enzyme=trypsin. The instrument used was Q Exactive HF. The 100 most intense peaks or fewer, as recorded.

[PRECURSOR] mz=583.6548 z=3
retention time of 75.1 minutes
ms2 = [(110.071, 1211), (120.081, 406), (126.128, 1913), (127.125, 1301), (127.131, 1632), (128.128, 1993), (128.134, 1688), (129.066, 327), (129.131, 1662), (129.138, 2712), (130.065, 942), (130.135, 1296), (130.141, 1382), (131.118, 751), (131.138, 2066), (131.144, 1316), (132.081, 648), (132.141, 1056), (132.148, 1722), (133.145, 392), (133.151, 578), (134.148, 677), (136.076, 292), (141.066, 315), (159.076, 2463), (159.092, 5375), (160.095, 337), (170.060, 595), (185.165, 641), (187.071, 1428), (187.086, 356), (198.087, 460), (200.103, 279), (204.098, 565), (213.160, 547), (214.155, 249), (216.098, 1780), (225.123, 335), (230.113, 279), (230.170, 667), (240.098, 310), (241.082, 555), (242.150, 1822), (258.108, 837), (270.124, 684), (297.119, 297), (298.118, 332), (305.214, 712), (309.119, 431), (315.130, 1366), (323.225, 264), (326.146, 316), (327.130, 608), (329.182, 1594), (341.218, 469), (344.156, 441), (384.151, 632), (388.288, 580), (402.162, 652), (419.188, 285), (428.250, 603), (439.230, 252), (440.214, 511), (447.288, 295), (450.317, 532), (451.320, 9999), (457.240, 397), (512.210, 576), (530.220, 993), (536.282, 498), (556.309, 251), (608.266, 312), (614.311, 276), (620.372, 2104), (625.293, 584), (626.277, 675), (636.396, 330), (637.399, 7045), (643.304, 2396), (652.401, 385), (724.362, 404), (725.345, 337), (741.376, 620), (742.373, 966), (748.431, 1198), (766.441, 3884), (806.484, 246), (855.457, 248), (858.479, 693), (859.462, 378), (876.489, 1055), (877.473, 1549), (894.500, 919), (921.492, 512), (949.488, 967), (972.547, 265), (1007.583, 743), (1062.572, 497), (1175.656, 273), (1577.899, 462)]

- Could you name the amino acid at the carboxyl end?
  It is lysine (K).

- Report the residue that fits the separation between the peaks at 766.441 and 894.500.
  The match is glutamine (Q): gap 128.059, residue mass 128.059.

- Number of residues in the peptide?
  Residues: 12.

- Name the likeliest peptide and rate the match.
  DAQSQLVLQEWK(+304.21)
ID confidence: 99%
Not ruled out: -

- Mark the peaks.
  451.320 = y1 | 637.399 = y2 | 766.441 = y3 | 894.500 = y4 | 1007.583 = y5 | 187.071 = b2 | 315.130 = b3 | 402.162 = b4 | 530.220 = b5 | 643.304 = b6 | 742.373 = b7 | 855.457 = b8 | 620.372 = y2-17 | 748.431 = y3-18 | 876.489 = y4-18 | 877.473 = y4-17 | 297.119 = b3-18 | 384.151 = b4-18 | 512.210 = b5-18 | 625.293 = b6-18 | 626.277 = b6-17 | 724.362 = b7-18 | 725.345 = b7-17 | 159.076 = a2 | 185.165 = internal LV-28 | 198.087 = internal QS-18 | 200.103 = internal AQ | 213.160 = internal LV | 214.155 = internal QL-28 | 216.098 = internal QS | 230.113 = internal QE-28 | 240.098 = internal QE-18 | 242.150 = internal QL | 258.108 = internal QE | 326.146 = internal QSQ-18 | 329.182 = internal SQL | 341.218 = internal QLV | 344.156 = internal QSQ | 428.250 = internal SQLV | 457.240 = internal QSQL | 159.092 = W immonium | 305.214 = tag ion | 126.128 = reporter | 127.125 = reporter | 127.131 = reporter | 128.128 = reporter | 128.134 = reporter | 129.131 = reporter | 129.138 = reporter | 130.135 = reporter | 130.141 = reporter | 131.138 = reporter | 131.144 = reporter | 132.141 = reporter | 132.148 = reporter | 133.145 = reporter | 133.151 = reporter | 134.148 = reporter | 160.095 = W immonium 13C

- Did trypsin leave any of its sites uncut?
  Missed sites: 0.

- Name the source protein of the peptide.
  5'-nucleotidase domain containing 3 (Nt5dc3, D3ZAI6), residues 445 to 456; number of other genes with the same peptide: 1.

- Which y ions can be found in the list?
  y1, y2, y3, y4 and y5.

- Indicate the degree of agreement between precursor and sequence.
  The calculated m/z comes out at 583.6549, for an error of -0.2 ppm.